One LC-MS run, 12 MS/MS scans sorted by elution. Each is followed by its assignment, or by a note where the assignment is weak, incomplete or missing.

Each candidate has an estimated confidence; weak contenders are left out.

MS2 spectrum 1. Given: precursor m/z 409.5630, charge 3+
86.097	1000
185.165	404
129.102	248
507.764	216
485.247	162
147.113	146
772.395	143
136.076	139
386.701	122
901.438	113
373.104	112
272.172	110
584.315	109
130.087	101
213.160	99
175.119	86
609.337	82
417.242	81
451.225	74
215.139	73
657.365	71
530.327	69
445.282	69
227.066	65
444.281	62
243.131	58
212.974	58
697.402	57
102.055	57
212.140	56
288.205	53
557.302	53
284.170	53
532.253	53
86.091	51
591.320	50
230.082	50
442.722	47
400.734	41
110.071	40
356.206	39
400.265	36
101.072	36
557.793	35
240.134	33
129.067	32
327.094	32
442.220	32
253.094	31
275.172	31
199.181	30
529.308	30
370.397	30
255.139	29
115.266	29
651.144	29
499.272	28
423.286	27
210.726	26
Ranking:
  LVIEN[Deamidated]QEKPR 0.95
Fragment annotation: 86.097: imm. L/I, 101.072: imm. Q, 102.055: imm. E, 175.119: y1, 185.165: a2, 213.160: b2, 215.139: internal IE-CO, 243.131: internal IE, 272.172: y2, 386.701: y6^2+, 400.265: y3, 442.220: y7-H2O^2+, 451.225: y7^2+, 507.764: y8^2+, 529.308: y4, 557.302: y9^2+, 657.365: y5, 772.395: y6, 901.438: y7

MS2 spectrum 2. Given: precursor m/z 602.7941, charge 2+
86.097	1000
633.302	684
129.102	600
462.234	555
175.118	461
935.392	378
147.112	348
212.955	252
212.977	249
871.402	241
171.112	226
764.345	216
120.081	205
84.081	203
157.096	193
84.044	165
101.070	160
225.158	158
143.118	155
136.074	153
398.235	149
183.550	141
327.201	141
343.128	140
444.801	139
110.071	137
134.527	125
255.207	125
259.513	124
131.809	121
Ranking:
  IGVGNMGNPM[Oxidation]AK 0.95
Fragment annotation: 84.081: imm. K-NH3, 86.097: imm. L/I, 129.102: y1-H2O, 143.118: a2, 147.112: y1, 157.096: internal GV, 171.112: b2, 327.201: b4, 398.235: y4-CH4SO, 462.234: y4, 633.302: y6, 764.345: y7, 871.402: y9-CH4SO, 935.392: y9

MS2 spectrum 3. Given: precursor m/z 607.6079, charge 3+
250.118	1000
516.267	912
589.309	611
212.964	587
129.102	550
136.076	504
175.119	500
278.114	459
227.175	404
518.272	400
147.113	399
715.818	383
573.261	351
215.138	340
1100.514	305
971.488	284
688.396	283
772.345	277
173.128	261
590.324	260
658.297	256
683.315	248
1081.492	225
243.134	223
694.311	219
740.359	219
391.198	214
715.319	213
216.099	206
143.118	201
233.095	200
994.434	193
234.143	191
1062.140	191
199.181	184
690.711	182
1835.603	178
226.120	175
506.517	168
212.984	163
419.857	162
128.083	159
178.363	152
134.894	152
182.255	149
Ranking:
  NYINAYSHVM[Oxidation]SEYGR via the M+1 peak 0.75
  another sequence or form 0.25
Fragment annotation: 136.076: imm. Y, 175.119: y1, 250.118: a2, 278.114: b2, 391.198: b3, 658.297: y11^2+, 683.315: y12-CH4SO^2+, 715.319: y12^2+, 715.818: y12^2+ isotope, 994.434: y8, 1081.492: y9

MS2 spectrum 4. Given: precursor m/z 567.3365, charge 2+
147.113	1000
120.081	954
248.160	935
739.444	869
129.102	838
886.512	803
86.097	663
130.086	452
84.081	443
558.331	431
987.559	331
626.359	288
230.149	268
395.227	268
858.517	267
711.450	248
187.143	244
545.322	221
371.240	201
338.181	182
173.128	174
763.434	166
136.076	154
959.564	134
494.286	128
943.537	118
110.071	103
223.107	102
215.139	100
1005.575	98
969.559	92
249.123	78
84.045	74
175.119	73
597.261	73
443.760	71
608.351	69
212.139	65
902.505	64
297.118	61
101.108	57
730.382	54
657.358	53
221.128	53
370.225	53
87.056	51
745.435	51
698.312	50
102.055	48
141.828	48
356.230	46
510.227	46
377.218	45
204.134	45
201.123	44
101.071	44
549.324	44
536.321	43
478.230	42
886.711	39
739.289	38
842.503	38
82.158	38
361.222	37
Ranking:
  TIRPASIFTK 0.99
Fragment annotation: 84.081: imm. K-NH3, 86.097: imm. L/I, 101.108: imm. K, 120.081: imm. F, 129.102: y1-H2O, 130.086: y1-NH3, 147.113: y1, 173.128: internal SI-CO, 187.143: a2, 201.123: internal SI, 215.139: b2, 221.128: internal FT-CO, 230.149: y2-H2O, 248.160: y2, 249.123: internal FT, 361.222: b7-H2O^2+, 370.225: b7^2+, 371.240: b3, 377.218: y3-H2O, 395.227: y3, 443.760: b8^2+, 494.286: b9^2+, 558.331: precursor-H2O^2+, 608.351: b6-H2O, 626.359: b6, 711.450: a7, 739.444: b7, 763.434: y7, 858.517: a8, 886.512: b8, 902.505: y8-NH3, 959.564: a9, 969.559: b9-H2O, 987.559: b9

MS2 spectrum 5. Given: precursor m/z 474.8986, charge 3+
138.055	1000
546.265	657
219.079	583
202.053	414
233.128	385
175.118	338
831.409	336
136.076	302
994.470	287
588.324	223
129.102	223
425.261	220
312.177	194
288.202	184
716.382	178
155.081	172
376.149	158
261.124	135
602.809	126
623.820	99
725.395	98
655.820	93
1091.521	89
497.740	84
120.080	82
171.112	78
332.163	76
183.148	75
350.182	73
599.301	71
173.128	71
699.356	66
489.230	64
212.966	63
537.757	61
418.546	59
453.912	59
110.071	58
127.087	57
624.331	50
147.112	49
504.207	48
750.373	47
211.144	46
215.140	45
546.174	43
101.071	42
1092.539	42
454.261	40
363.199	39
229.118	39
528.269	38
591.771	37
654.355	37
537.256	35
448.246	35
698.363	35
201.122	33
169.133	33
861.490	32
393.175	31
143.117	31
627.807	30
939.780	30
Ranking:
  AM[Oxidation]LPYDQYLHR 0.99
Fragment annotation: 101.071: imm. Q, 110.071: imm. H, 136.076: imm. Y, 155.081: b2-CH4SO, 175.118: y1, 183.148: internal LP-CO, 211.144: internal LP, 219.079: b2, 261.124: internal M[Oxidation]L, 312.177: y2, 332.163: b3, 350.182: y5-NH3^2+, 376.149: internal PYD, 425.261: y3, 489.230: y7-NH3^2+, 497.740: y7^2+, 504.207: internal PYDQ, 537.256: y8-H2O^2+, 537.757: y8-NH3^2+, 546.265: y8^2+, 588.324: y4, 602.809: y9^2+, 699.356: y5-NH3, 716.382: y5, 831.409: y6, 994.470: y7, 1091.521: y8

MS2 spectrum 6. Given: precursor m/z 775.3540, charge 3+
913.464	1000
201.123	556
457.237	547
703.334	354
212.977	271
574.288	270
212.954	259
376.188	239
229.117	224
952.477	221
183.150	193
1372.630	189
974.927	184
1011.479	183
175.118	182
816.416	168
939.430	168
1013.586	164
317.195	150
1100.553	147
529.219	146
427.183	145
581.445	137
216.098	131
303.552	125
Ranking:
  DIFAM[Oxidation]DDKSENEPIENE[Methyl]AAR 0.85
  another sequence or form 0.15
Fragment annotation: 175.118: y1, 201.123: a2, 229.117: b2, 317.195: y3, 376.188: b3, 457.237: y8^2+, 574.288: y5, 703.334: y6, 816.416: y7, 913.464: y8, 974.927: y17^2+, 1372.630: y12

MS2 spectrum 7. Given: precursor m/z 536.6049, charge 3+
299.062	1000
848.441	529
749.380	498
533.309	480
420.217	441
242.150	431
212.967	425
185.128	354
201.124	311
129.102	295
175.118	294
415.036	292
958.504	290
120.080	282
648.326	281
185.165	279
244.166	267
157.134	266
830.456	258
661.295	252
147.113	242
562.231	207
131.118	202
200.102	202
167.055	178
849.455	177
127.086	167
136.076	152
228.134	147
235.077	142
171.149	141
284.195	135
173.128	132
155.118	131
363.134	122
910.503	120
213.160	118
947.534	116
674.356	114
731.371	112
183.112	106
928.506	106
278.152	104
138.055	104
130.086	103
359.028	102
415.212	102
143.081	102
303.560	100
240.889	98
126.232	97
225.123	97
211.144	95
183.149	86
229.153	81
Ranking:
  AM[Dioxidation]GAAQVVVTDLSASR 0.85
  another sequence or form 0.15
Fragment annotation: 175.118: y1, 200.102: internal GAA, 235.077: b2, 363.134: b4, 420.217: y4, 533.309: y5, 562.231: b6, 648.326: y6, 661.295: b7, 731.371: y7-H2O, 749.380: y7, 848.441: y8, 947.534: y9

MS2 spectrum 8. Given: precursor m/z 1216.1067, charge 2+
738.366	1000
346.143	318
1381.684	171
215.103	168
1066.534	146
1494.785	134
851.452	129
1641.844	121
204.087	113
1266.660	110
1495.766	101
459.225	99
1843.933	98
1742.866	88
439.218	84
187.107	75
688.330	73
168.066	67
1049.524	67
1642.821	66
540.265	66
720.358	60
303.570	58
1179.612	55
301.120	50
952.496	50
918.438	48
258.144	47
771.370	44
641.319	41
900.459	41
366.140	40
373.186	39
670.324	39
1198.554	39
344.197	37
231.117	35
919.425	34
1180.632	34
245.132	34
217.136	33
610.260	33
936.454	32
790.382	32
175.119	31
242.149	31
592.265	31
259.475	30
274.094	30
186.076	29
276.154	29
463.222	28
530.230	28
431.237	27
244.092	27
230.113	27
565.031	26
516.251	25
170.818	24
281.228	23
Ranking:
  DVMLQTTFLDSINTLPTTYEK via the M+1 peak 0.99
Fragment annotation: 187.107: a2, 215.103: b2, 217.136: internal ML-CO, 230.113: internal QT, 231.117: internal VM, 242.149: internal LQ, 245.132: internal ML, 258.144: y2-H2O, 276.154: y2, 344.197: internal VML, 346.143: b3, 439.218: y3, 459.225: b4, 540.265: y4, 592.265: internal PTTYE, 641.319: y5, 670.324: b6-H2O, 688.330: b6, 720.358: y6-H2O, 738.366: y6, 771.370: b7-H2O, 851.452: y7, 918.438: b8-H2O, 919.425: b8-NH3, 936.454: b8, 952.496: y8, 1049.524: b9, 1066.534: y9, 1179.612: y10, 1266.660: y11, 1381.684: y12, 1494.785: y13, 1641.844: y14, 1742.866: y15, 1843.933: y16

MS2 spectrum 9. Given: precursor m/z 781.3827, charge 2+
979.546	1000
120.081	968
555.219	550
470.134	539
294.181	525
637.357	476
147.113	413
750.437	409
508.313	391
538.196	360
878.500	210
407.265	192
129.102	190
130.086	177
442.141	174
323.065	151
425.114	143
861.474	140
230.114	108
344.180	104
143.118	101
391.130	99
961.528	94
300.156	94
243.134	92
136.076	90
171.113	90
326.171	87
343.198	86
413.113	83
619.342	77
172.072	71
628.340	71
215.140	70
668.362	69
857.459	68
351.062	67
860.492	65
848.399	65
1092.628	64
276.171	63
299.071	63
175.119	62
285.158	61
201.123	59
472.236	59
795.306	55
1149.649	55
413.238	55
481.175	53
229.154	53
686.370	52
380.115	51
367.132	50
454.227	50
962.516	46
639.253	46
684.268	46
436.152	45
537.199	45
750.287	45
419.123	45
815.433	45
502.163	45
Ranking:
  FC[Trioxidation]NGLTQIETLFK 0.90
Fragment annotation: 120.081: imm. F, 129.102: y1-H2O, 130.086: y1-NH3, 143.118: internal GL-CO, 147.113: y1, 171.113: internal GL, 172.072: internal NG, 215.140: internal LT, 230.114: internal TQ, 243.134: internal IE, 276.171: y2-H2O, 285.158: internal NGL, 294.181: y2, 299.071: b2, 323.065: internal C[Trioxidation]NG, 326.171: internal IET-H2O, 343.198: internal LTQ, 344.180: internal IET, 407.265: y3, 413.113: b3, 436.152: internal C[Trioxidation]NGL, 442.141: a4, 470.134: b4, 508.313: y4, 619.342: y5-H2O, 637.357: y5, 684.268: b6, 750.437: y6, 860.492: y7-H2O, 861.474: y7-NH3, 878.500: y7, 961.528: y8-H2O, 962.516: y8-NH3, 979.546: y8, 1092.628: y9, 1149.649: y10

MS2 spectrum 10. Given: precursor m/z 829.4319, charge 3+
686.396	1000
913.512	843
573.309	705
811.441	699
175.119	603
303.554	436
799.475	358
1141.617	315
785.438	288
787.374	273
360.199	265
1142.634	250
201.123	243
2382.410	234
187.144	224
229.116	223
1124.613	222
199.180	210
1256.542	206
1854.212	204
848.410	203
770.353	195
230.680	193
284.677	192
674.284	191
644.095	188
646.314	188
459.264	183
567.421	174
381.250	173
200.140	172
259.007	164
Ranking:
  ASGDTLELVEESLDINLLNNAVR via the M+1 peak 0.90
Fragment annotation: 175.119: y1, 201.123: internal SL, 229.116: internal VE, 459.264: y4, 573.309: y5, 674.284: b7, 686.396: y6, 787.374: b8, 799.475: y7, 913.512: y8, 1124.613: y10-NH3, 1141.617: y10

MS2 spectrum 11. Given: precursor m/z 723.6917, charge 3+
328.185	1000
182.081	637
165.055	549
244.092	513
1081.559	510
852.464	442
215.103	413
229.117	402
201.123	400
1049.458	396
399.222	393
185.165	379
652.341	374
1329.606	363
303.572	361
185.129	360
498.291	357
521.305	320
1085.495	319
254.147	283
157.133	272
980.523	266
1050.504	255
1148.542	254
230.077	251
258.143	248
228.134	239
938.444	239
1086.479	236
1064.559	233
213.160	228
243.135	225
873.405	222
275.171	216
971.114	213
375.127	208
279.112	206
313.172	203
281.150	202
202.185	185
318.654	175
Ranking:
  GTLDQ[Deamidated]MVDQVTQSIMFVQK 0.35
  GTLDQMVDQ[Deamidated]VTQSIMFVQK 0.30
  GTLDQMVDQVTQSIMFVQK via the M+1 peak 0.25
A deamidated peptide is hard to tell from a heavier isotope of the unmodified one.
Fragment annotation (best match): 254.147: b3-H2O, 258.143: y2-NH3, 275.171: y2, 521.305: y4, 652.341: y5, 852.464: y7, 980.523: y8, 1064.559: y9-NH3, 1081.559: y9

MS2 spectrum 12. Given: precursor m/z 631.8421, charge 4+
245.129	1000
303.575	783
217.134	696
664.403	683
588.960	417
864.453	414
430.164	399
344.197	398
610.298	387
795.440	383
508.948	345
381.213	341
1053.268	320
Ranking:
  KLEQPM[Oxidation]NLIPFVETAMGLLSFK via the M+2 peak 0.55
  another sequence or form 0.45
Fragment annotation: 344.197: internal PFV, 381.213: y3, 664.403: y6, 795.440: y7, 864.453: b15^2+

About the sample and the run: Sample from Bos taurus. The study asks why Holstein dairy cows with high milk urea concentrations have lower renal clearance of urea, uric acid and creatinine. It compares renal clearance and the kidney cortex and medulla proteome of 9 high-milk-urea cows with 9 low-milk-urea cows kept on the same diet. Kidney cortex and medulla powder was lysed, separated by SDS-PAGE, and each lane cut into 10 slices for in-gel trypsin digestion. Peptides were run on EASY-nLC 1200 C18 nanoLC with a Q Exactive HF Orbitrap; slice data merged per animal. Sample details: strain: German Holstein; material: kidney cortex and medulla; medium: total mixed ration, 15% crude protein. The proteins had been digested by trypsin. Instrument for these spectra: Q Exactive HF.